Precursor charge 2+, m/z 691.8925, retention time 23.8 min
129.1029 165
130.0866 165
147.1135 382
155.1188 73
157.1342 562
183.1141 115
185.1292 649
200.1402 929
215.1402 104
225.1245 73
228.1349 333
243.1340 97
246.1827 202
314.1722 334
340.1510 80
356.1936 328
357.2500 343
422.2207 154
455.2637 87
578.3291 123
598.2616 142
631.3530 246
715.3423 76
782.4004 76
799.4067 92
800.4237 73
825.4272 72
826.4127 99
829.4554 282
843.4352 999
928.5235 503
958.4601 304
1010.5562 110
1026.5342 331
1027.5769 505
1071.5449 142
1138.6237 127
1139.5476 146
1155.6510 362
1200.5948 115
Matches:
  NIQVVSNRDPLK 0.99
Modifications: none
Molecular formula: C59H103N19O19
Calculated mass: 1381.7678 Da
Share of listed intensity explained: 45%
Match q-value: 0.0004
Observed mass: 1381.770 Da
Residues the ladder does not order: N1-I2, S6-D9, P10-L11
What each peak is:
129.1029 165 y1-H2O
130.0866 165 y1-NH3
147.1135 382 y1
155.1188 73 n/a
157.1342 562 n/a
183.1141 115 n/a
185.1292 649 n/a
200.1402 929 a2
215.1402 104 n/a
225.1245 73 n/a
228.1349 333 b2
243.1340 97 n/a
246.1827 202 n/a
314.1722 334 n/a
340.1510 80 n/a
356.1936 328 b3
357.2500 343 y3
422.2207 154 n/a
455.2637 87 b4
578.3291 123 y10(2+)
598.2616 142 n/a
631.3530 246 n/a
715.3423 76 n/a
782.4004 76 n/a
799.4067 92 n/a
800.4237 73 n/a
825.4272 72 n/a
826.4127 99 n/a
829.4554 282 y7
843.4352 999 n/a
928.5235 503 y8
958.4601 304 n/a
1010.5562 110 y9-NH3
1026.5342 331 b9
1027.5769 505 n/a
1071.5449 142 n/a
1138.6237 127 y10-NH3
1139.5476 146 n/a
1155.6510 362 y10
1200.5948 115 n/a
Likely also present: ALEIDPDNRDVK (2+), giving b2 185.13, y2 246.18, b3 314.17, y5 631.35, y7 843.44, y8 958.46, y9 1071.54, y10 1200.59

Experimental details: Peptides were produced with trypsin as the protease. Fragmentation was carried out by HCD.